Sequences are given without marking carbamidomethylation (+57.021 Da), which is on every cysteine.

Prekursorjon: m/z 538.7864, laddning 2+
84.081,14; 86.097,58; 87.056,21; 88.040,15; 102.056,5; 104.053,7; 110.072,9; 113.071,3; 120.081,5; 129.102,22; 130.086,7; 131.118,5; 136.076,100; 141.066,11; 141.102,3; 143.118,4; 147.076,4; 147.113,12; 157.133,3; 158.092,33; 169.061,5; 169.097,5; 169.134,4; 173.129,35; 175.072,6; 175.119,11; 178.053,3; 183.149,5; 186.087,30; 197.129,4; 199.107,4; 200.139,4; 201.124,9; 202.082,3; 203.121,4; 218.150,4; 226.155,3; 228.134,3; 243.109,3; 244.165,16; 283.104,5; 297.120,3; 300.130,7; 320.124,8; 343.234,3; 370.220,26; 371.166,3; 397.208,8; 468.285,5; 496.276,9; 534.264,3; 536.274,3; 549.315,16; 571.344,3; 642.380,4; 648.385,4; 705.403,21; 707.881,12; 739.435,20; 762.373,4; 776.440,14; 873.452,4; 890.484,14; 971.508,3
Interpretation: SSYPAIDVPK
How sure: 98%
Modifications: none
Chemical formula: C49H77N11O16
Theoretical neutral mass: 1075.5550 Da
Matched intensity: 48%
From protein: Luciferin 4-monooxygenase (NEMVEDRAFT_v1g114506, A7SDT0)
Location: 7-16
Protein's organism: Nematostella vectensis
Residues whose order the peaks leave open: I6-D7
Peak identities:
- 84.08: imm K-17
- 86.10: imm L/I
- 88.04: imm D
- 129.10: y1-18
- 130.09: y1-17
- 136.08: imm Y
- 147.08: a2
- 147.11: y1
- 175.07: b2
- 226.16: y2-18
- 244.17: y2
- 320.12: b3-18
- 343.23: y3
- 370.22: y7^2+
- 397.21: internal PAID
- 496.28: internal PAIDV
- 571.34: y5
- 642.38: y6
- 739.44: y7

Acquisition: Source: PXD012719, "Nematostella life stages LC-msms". Material from Nematostella vectensis was analysed. Digest: trypsin. Run on Q Exactive, fragmented with HCD.